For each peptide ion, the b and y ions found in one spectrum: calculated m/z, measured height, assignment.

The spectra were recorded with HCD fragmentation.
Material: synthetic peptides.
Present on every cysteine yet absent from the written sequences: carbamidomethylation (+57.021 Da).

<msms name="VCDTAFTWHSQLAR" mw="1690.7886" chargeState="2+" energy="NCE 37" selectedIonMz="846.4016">
<peak_mz>998.517 711.390 897.469 175.119 1145.585 574.331 1432.697 487.299 1216.622 260.106</peak_mz>
<RelativeIntensity>100 82 75 75 72 28 24 22 21 18</RelativeIntensity>
<assignment>"y_8" "y_6" "y_7" "y_1" "y_9" "y_5" "y_12" "y_4" "y_10" "b_2"</assignment>
</msms>

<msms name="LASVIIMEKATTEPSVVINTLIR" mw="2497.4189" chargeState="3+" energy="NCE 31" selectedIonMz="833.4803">
<peak_mz>1111.683 828.530 729.462 556.345 616.378 371.229 1014.631 185.128 1008.064 484.313 927.599 272.160 1064.606 951.522 1240.726 1157.656 1157.660 886.002 821.480 175.119 1442.821 1387.750 1056.612 1513.858 597.397 288.203 1341.774 502.335 401.287 999.053 857.480 694.379 728.438 620.867</peak_mz>
<RelativeIntensity>100 79 73 60 44 38 32 29 26 25 24 22 20 17 13 12 12 12 12 11 11 11 11 10 10 9 8 8 7 7 6 5 5 3</RelativeIntensity>
<assignment>"y_10" "y_7" "y_6" "y_10(2+)" "y_5" "b_4" "y_9" "b_2" "y_18(2+)" "b_5" "y_8" "b_3" "y_19(2+)" "y_17(2+)" "y_11" "y_21(2+)" "b_11" "y_16(2+)" "y_15(2+)" "y_1" "y_13" "b_13" "b_10" "y_14" "b_6" "y_2" "y_12" "y_4" "y_3" "b_19(2+)" "b_8" "b_13(2+)" "b_7" "y_11(2+)"</assignment>
</msms>

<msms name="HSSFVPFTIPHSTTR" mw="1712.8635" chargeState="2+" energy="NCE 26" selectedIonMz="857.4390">
<peak_mz>1156.611 558.267 225.098 459.199 698.358 530.283 1489.780 1255.679 175.119</peak_mz>
<RelativeIntensity>100 54 22 13 13 11 11 10 9</RelativeIntensity>
<assignment>"y_10" "b_5" "b_2" "b_4" "y_6" "y_9(2+)" "y_13" "y_11" "y_1"</assignment>
</msms>

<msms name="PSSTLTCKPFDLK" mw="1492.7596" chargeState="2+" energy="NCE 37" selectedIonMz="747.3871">
<peak_mz>619.345 260.197 147.113 1008.518 185.092 907.471 373.172 375.224 1309.682 1121.602 1396.714 1222.650 272.124 486.256 1234.577</peak_mz>
<RelativeIntensity>100 96 57 46 42 21 20 18 15 15 11 11 10 9 7</RelativeIntensity>
<assignment>"y_5" "y_2" "y_1" "y_8" "b_2" "y_7" "b_4" "y_3" "y_11" "y_9" "y_12" "y_10" "b_3" "b_5" "b_11"</assignment>
</msms>

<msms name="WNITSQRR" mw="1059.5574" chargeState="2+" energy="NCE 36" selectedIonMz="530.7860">
<peak_mz>301.130 175.119 437.746 647.358 380.725 760.442 874.485 886.453 546.311 443.730 324.183 414.214 273.659 331.220 459.279 515.261</peak_mz>
<RelativeIntensity>100 96 49 37 25 22 20 19 18 12 12 8 6 5 5 3</RelativeIntensity>
<assignment>"b_2" "y_1" "y_7(2+)" "y_5" "y_6(2+)" "y_6" "y_7" "b_7" "y_4" "b_7(2+)" "y_5(2+)" "b_3" "y_4(2+)" "y_2" "y_3" "b_4"</assignment>
</msms>

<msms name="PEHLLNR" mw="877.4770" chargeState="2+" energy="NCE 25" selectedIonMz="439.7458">
<peak_mz>326.698 652.389 515.330 402.246 227.103 781.432 364.162 391.219 175.119</peak_mz>
<RelativeIntensity>100 50 32 19 17 17 15 14 5</RelativeIntensity>
<assignment>"y_5(2+)" "y_5" "y_4" "y_3" "b_2" "y_6" "b_3" "y_6(2+)" "y_1"</assignment>
</msms>

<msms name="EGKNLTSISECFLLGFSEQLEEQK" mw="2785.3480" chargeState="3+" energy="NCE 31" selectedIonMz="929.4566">
<peak_mz>1194.564 990.474 1307.648 1137.542 533.257 930.489 646.341 903.442 774.399 843.457 404.214 643.341 275.171 1420.732 542.293 610.285 147.113 683.819 730.373 1479.715 1059.532 1366.631 1219.562 654.328 740.361 972.456 429.209 710.870 1567.800 530.269 315.166</peak_mz>
<RelativeIntensity>100 47 35 28 28 26 20 18 16 15 14 11 10 10 10 8 8 8 8 7 6 6 6 6 5 4 4 3 3 2 2</RelativeIntensity>
<assignment>"y_10" "y_8" "y_11" "y_9" "y_4" "b_9" "y_5" "y_7" "y_6" "b_8" "y_3" "b_6" "y_2" "y_12" "b_5" "b_11(2+)" "y_1" "b_12(2+)" "b_7" "b_13" "b_10" "b_12" "b_11" "y_11(2+)" "b_13(2+)" "y_16(2+)" "b_4" "y_12(2+)" "y_13" "b_10(2+)" "b_3"</assignment>
</msms>

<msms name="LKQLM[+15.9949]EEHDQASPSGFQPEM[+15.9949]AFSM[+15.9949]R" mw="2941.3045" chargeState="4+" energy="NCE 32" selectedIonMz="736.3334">
<peak_mz>500.715 1000.423 834.388 713.835 627.292 774.327 907.923 556.255 409.186 670.319 242.186 971.952 1426.663 634.801 805.878 903.370 370.245 175.119 1339.631 476.226 205.097 762.362 570.771 888.450 452.189 322.154 483.329 1140.535 1268.594 648.304 630.364 387.667</peak_mz>
<RelativeIntensity>100 67 66 55 28 27 23 23 21 19 14 13 11 11 11 10 8 8 6 5 5 5 3 3 3 3 3 3 3 2 2 2</RelativeIntensity>
<assignment>"y_8(2+)" "y_8" "b_15(2+)" "b_12(2+)" "y_5" "y_6" "b_16(2+)" "y_4" "y_3" "b_11(2+)" "b_2" "b_17(2+)" "b_12" "b_10(2+)" "b_14(2+)" "y_7" "b_3" "y_1" "b_11" "b_12(3+)" "y_3(2+)" "b_13(2+)" "b_9(2+)" "b_7" "y_7(2+)" "y_2" "b_4" "b_9" "b_10" "b_17(3+)" "b_5" "y_6(2+)"</assignment>
</msms>

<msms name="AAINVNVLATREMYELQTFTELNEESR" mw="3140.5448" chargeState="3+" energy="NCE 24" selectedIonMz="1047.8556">
<peak_mz>1225.570 977.453 1124.522 838.427 1337.145 747.363 876.406 634.279 1230.589 1353.628 1174.047 469.277 682.388 1009.522 1383.741 370.208 894.969 1443.701 262.151 391.194 958.999 520.236 1466.712 1280.123 1675.847 1138.529 795.472 626.854 256.166 773.906 1788.931 1546.805 583.320 677.318 1252.701 175.119 1088.005 692.374 866.509 1133.580 733.860 1595.755 1083.057 143.081 1916.990 613.288 1254.644 489.230 967.557 1500.243 1376.187 879.913 562.765 1758.818 1198.102 562.333 1311.665</peak_mz>
<RelativeIntensity>100 96 88 58 57 53 50 49 46 43 35 33 33 32 23 22 20 20 20 20 19 16 15 14 14 14 14 13 13 13 12 12 11 9 9 8 8 8 8 6 6 5 5 4 4 4 4 3 3 3 3 3 3 3 3 2 1</RelativeIntensity>
<assignment>"y_10" "y_8" "y_9" "b_15(2+)" "y_22(2+)" "y_6" "y_7" "y_5" "y_20(2+)" "y_11" "y_19(2+)" "b_5" "b_7" "b_18(2+)" "b_13" "b_4" "b_16(2+)" "y_24(2+)" "y_2" "y_3" "b_17(2+)" "y_4" "y_12" "y_21(2+)" "b_15" "y_18(2+)" "b_8" "b_12(2+)" "b_3" "b_14(2+)" "b_16" "b_14" "b_6" "y_11(2+)" "b_12" "y_1" "y_17(2+)" "b_13(2+)" "b_9" "b_20(2+)" "y_12(2+)" "y_13" "b_19(2+)" "b_2" "b_17" "y_10(2+)" "b_22(2+)" "y_8(2+)" "b_10" "y_25(2+)" "b_24(2+)" "y_14(2+)" "y_9(2+)" "y_14" "b_21(2+)" "b_11(2+)" "b_23(2+)"</assignment>
</msms>

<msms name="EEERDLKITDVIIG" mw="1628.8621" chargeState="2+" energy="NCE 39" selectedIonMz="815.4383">
<peak_mz>900.442 772.347 659.263 1229.601 615.304 507.267 1013.526 557.791 189.123 544.236 259.092 450.725 1114.574 1328.669 664.838 721.380</peak_mz>
<RelativeIntensity>100 87 86 60 53 42 35 26 23 18 13 11 11 8 8 4</RelativeIntensity>
<assignment>"b_7" "b_6" "b_5" "b_10" "b_10(2+)" "b_8(2+)" "b_8" "b_9(2+)" "y_2" "b_4" "b_2" "b_7(2+)" "b_9" "b_11" "b_11(2+)" "b_12(2+)"</assignment>
</msms>

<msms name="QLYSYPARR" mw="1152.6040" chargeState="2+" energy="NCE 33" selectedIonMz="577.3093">
<peak_mz>175.119 499.310 912.469 749.405 242.150 979.500 513.280 456.738 662.373 405.213</peak_mz>
<RelativeIntensity>100 46 39 35 32 25 24 18 16 10</RelativeIntensity>
<assignment>"y_1" "y_4" "y_7" "y_6" "b_2" "b_8" "y_8(2+)" "y_7(2+)" "y_5" "b_3"</assignment>
</msms>

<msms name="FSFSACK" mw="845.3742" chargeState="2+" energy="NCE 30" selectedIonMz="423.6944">
<peak_mz>699.313 612.281 465.213 307.143 235.108 378.181 147.113 306.644</peak_mz>
<RelativeIntensity>100 95 68 63 35 31 9 4</RelativeIntensity>
<assignment>"y_6" "y_5" "y_4" "y_2" "b_2" "y_3" "y_1" "y_5(2+)"</assignment>
</msms>